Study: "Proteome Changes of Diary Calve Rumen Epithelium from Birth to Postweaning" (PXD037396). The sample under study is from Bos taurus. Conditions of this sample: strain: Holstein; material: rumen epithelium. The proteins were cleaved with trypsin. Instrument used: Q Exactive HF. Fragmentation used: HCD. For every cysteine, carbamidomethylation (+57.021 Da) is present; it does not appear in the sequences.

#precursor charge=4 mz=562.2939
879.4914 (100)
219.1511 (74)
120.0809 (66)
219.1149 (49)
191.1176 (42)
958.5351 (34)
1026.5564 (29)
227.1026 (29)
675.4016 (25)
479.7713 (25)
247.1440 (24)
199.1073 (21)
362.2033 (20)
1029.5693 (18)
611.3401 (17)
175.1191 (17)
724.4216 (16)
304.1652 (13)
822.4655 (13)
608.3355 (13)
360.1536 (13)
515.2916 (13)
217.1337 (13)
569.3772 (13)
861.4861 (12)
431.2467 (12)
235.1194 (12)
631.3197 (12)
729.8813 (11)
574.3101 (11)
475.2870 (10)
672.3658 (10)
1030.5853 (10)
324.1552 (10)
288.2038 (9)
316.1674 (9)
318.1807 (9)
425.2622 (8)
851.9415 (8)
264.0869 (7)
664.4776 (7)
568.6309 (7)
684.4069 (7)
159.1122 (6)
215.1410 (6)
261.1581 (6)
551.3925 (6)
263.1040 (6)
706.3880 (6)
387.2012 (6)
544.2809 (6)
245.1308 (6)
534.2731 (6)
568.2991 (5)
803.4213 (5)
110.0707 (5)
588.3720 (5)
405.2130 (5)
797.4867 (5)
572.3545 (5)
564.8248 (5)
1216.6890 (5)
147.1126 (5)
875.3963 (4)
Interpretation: AFVPEPFDGASVAPHLWLHR
P(correct): 99%
Modifications: none; Elemental formula: C107H152N28O26; Calculated mass: 2245.1433 Da; Precursor mass error: +1.4 ppm; Intensity explained: 61%; Cleavages seen: 15 of 19; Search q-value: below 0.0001; Measured neutral mass: 2245.146 Da; Order taken from the database: A1-F2, P4-E5, G9-A10, L18-H19
Assigned peaks: 175.12 (y1); 425.26 (y3); 611.34 (y4); 724.42 (y5); 861.49 (y6); 431.25 (y6²⁺); 958.54 (y7); 479.77 (y7²⁺); 1029.57 (y8); 515.29 (y8²⁺); 564.82 (y9²⁺); 608.34 (y10²⁺); 672.37 (y12²⁺); 729.88 (y13²⁺); 803.42 (y14²⁺); 851.94 (y15²⁺); 568.30 (y15³⁺); 219.11 (b2); 318.18 (b3); 544.28 (b5); 191.12 (a2); 199.11 (internal PE-CO); 219.15 (internal FV-CO); 227.10 (internal PE); 235.12 (internal PH); 247.14 (internal FV); 263.10 (internal FD); 324.16 (internal PEP); 360.15 (internal PFD); 110.07 (imm H); 120.08 (imm F); 568.63 (y15³⁺ 13C)